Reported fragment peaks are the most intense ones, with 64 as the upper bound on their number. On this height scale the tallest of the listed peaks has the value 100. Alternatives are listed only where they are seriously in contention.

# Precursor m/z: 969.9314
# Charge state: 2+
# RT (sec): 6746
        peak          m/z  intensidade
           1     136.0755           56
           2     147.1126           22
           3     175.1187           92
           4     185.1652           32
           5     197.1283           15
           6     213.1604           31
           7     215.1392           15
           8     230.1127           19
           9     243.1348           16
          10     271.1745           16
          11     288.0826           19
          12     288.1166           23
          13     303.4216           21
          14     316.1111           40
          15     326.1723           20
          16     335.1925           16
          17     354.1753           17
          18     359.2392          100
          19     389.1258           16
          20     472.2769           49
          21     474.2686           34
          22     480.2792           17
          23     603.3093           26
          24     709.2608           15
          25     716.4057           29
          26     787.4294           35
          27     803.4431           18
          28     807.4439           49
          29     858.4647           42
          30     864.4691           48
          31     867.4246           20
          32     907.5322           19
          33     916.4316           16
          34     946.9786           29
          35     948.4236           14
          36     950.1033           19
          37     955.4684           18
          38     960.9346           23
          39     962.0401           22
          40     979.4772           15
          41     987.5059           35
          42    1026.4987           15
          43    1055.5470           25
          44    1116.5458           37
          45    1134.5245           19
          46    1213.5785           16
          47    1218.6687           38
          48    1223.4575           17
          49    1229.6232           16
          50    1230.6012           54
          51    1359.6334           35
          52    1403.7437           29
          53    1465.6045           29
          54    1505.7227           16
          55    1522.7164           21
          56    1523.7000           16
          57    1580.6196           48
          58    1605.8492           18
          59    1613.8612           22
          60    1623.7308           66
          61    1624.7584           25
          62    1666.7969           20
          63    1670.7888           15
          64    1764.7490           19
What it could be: none found
Precursor neutral mass: 1937.848 Da

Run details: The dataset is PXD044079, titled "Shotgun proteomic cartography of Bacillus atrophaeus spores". Derived from Bacillus atrophaeus ATCC 9372. Experimental condition: strain: ATCC 9372; material: spores; extract: SDS-PAGE single band, trypsin digest. The peptides result from digestion with trypsin. The instrument used was Q Exactive HF.